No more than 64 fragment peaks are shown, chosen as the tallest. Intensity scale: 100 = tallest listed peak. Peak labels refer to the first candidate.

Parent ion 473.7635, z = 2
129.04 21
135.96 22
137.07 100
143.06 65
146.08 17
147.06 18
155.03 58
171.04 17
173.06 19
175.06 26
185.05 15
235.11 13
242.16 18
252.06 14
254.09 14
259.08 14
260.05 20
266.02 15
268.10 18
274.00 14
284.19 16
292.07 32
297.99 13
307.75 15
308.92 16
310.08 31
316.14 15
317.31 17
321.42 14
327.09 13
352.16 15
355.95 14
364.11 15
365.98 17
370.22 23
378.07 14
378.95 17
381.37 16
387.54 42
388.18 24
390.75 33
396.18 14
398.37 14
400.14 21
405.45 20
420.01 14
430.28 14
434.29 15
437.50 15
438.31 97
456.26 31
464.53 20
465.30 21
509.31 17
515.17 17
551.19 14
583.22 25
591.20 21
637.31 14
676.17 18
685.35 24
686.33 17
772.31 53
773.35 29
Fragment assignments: 155.03 [y1 +K[Label:13C(6)15N(2)]], 268.10 [y2 +L], 396.18 [y3 +Q], 509.31 [y4 +L], 637.31 [y5 +Q], 173.06 [b2 +GD], 310.08 [b3 +H], 438.31 [b4 +Q], 551.19 [b5 +L], 137.07 [y1-H2O], 292.07 [b3-H2O]
Possible sequences:
#1 GDHQLQLK[Label:13C(6)15N(2)] - 99%
Chemical formula: C34[13C]6H67N11[15N]2O13
Theoretical neutral mass: 945.5123 Da
Precursor error: +0.1 ppm
Share of listed intensity explained: 28%
Bonds covered: 6 of 7
Neutral mass: 945.512 Da
Residues whose order the peaks leave open: G1-D2

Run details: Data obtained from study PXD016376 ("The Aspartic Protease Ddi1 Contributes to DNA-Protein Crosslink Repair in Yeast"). The sample derives from Saccharomyces cerevisiae. The sample: material: chromatin fraction. The digestion used trypsin. Spectra were recorded on Orbitrap Fusion using HCD fragmentation. Fragment masses are of low resolution, good to about 0.5 m/z.